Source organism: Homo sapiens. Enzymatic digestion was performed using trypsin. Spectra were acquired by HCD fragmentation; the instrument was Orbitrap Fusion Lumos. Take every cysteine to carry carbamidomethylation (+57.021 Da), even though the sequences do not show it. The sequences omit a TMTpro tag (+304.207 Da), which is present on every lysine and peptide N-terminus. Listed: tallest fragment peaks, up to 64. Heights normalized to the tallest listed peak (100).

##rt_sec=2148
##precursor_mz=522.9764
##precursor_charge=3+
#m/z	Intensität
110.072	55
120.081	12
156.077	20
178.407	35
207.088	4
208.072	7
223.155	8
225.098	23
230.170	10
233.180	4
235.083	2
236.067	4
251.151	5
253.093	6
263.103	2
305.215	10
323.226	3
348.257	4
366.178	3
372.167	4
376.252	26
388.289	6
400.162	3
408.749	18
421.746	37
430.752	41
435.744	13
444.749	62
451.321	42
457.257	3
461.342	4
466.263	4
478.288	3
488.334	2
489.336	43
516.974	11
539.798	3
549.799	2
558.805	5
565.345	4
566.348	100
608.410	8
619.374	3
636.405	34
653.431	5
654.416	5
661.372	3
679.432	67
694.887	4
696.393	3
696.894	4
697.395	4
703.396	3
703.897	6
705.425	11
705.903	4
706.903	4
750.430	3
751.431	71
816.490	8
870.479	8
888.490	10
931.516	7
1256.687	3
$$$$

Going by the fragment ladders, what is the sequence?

The precursor at m/z 522.9764 with charge 3+ has a neutral mass of 1565.907 Da.

y series, read from the C-terminus, beginning at water plus a proton (19.018):
y1 451.321: +432.303 = K(+304.21)
y2 566.348: +115.027 = D
y3 679.432: +113.084 = L/I
From the final y ion to the whole peptide (MH+): 887.48 = an open gap

b-ion ladder, read starting at the N-terminus, from a single proton (1.007):
b1 376.252: +375.245 = A with the terminal +304.21
b2 489.336: +113.084 = L/I
b(n) 888.490: +399.154 = an open gap
What remains between the final b ion and the whole peptide (MH+, less water)? 660.41 = an open gap

Combined: AL<399.154>LDK. These steps give only the mass of each gap. Any L could be I.

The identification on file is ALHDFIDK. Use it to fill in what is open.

Gap 399.154 -> HDF (399.154)
Total: 1565.906 Da calculated, 1565.907 Da from the precursor.

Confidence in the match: almost certain
Ions assigned: 451.321 y1, 566.348 y2, 679.432 y3, 539.798 y6++, 376.252 b1, 489.336 b2, 888.490 b5, 444.749 b5++, 558.805 b7++, 870.479 b5-H2O, 435.744 b5-H2O++, 549.799 b7-H2O++, 348.257 a1, 461.342 a2, 516.974 precursor-H2O+++, 223.155 internal LH-CO, 225.098 internal HD-CO, 251.151 internal LH, 253.093 internal HD, 263.103 internal DF, 366.178 internal LHD, 400.162 internal HDF, 110.072 Imm-H, 120.081 Imm-F, 305.215 tag ion